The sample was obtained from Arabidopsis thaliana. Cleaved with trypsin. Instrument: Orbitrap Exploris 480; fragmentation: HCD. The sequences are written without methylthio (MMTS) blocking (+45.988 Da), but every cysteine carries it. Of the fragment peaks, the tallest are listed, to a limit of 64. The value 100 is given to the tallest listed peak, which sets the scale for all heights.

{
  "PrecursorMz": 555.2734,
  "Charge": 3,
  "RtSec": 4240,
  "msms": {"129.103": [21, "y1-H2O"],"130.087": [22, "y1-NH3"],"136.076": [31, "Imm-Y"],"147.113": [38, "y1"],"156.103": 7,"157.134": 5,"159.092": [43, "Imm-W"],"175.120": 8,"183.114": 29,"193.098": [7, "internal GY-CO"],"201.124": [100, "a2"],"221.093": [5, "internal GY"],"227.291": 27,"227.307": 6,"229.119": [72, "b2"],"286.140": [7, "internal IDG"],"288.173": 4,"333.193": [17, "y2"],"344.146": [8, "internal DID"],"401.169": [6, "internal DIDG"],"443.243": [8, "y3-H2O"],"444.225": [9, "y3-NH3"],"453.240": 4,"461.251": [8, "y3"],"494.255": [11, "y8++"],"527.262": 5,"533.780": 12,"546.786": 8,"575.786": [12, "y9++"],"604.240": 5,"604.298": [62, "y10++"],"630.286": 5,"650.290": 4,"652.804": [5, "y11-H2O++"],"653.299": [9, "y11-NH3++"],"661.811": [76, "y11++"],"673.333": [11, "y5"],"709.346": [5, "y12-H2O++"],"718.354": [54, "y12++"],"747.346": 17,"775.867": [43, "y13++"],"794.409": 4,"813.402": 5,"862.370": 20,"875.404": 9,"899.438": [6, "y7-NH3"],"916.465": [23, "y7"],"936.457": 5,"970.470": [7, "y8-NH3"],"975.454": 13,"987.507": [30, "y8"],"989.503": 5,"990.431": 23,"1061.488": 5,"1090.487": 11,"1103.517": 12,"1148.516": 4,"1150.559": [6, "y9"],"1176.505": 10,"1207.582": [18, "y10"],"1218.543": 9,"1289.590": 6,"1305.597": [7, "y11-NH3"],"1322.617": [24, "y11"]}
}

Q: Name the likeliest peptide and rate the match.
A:
- LDIDGYASRPDQWK (0.99)